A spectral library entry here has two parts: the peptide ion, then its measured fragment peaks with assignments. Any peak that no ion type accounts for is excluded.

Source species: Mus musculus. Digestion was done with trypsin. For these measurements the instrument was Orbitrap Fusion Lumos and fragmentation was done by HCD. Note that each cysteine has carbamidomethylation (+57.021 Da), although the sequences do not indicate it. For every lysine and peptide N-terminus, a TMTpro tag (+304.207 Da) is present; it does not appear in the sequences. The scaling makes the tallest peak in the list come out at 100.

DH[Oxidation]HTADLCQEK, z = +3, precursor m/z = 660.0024
110.071	6	immonium H
173.092	2	int. TA
288.119	6	int. TAD
289.097	4	int. CQ
305.215	6	tag ion
345.710	3	y3-H2O++
355.681	25	b3++
397.200	47	b4-H2O++
406.205	23	b4++
420.242	14	b1+
425.177	3	int. HTAD
432.718	10	b5-H2O++
441.724	7	b5++
451.321	37	y1+
490.232	26	b6-H2O++
499.237	100	b6++
555.779	5	b7++
562.353	5	y2-H2O+
573.296	16	b2+
580.363	26	y2+
682.361	6	a3+
690.411	3	y3-H2O+
691.396	14	y3-NH3+
708.423	17	y3+
710.355	11	b3+
793.393	2	b4-H2O+
811.406	3	b4+
851.425	3	y4-NH3+
868.453	16	y4+
882.444	3	b5+
981.536	6	y5+
997.468	17	b6+
1082.556	2	a7+
1096.562	4	y6+
1110.555	4	b7+
Reliability: highly likely